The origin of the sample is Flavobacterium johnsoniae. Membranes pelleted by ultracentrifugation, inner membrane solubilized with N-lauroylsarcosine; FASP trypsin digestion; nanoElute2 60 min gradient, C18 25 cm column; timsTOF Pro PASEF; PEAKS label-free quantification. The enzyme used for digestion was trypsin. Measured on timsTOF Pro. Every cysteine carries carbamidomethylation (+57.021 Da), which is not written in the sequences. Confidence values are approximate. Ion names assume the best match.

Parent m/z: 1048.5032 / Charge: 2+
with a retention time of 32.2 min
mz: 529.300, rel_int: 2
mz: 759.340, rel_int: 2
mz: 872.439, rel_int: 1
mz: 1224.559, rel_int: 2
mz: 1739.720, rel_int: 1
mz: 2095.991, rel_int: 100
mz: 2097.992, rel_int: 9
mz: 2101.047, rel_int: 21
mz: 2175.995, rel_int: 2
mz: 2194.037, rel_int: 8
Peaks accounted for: 759.340 = b8, 872.439 = b9, 1224.559 = y11, 2095.991 = prec
Peptide call: AGIDDSTVLPSGIAEHDENR
Confidence: 60%
Lower-ranked matches: none